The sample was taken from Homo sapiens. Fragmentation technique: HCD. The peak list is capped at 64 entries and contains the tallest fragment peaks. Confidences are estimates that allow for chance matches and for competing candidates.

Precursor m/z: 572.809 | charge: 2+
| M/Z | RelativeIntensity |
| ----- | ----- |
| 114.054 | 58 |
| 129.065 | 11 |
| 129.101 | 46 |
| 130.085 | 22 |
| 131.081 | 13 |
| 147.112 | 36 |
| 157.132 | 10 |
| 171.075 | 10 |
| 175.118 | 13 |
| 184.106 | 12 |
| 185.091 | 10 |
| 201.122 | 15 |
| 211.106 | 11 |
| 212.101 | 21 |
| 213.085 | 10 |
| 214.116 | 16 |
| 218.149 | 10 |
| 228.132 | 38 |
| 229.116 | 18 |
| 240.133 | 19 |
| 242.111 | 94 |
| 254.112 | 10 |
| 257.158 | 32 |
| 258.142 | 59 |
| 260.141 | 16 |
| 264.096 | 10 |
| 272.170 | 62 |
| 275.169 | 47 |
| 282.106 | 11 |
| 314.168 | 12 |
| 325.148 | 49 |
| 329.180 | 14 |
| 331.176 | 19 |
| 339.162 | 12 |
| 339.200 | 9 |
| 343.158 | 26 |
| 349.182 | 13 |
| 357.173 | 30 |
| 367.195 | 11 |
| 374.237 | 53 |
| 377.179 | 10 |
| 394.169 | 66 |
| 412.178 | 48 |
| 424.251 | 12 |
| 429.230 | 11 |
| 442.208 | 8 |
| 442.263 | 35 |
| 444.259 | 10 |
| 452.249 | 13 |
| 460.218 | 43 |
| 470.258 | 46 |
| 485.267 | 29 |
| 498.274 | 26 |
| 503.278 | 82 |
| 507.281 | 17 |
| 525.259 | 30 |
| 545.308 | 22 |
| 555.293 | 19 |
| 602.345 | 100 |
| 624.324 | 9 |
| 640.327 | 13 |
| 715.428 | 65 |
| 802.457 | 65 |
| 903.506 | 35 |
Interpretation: [+42.0106]-AQTSLVEVQK
Assignment confidence: very strong, 99%
Not ruled out: none close
PTMs: acetylation on the N-terminus; Calculated monoisotopic mass: 1143.6136 Da; Matched intensity: 64%; Protein: Testis-expressed protein 13A (TEX13A, Q9BXU3); Species: Homo sapiens; Measured neutral mass: 1143.603 Da
Identified fragments:
* 147.112 = y1
* 275.169 = y2
* 374.237 = y3
* 503.278 = y4
* 602.345 = y5
* 715.428 = y6
* 802.457 = y7
* 903.506 = y8
* 114.054 = b1
* 242.111 = b2
* 343.158 = b3
* 129.101 = y1-H2O
* 130.085 = y1-NH3
* 257.158 = y2-H2O
* 258.142 = y2-NH3
* 485.267 = y4-H2O
* 507.281 = y9-H2O++
* 325.148 = b3-H2O
* 412.178 = b4-H2O
* 525.259 = b5-H2O
* 624.324 = b6-H2O
* 214.116 = a2
* 201.122 = internal-SL
* 211.106 = internal-VE-H2O
* 228.132 = internal-VQ
* 229.116 = internal-VE
* 339.162 = internal-EVQ-H2O
* 357.173 = internal-EVQ
* 429.230 = internal-SLVE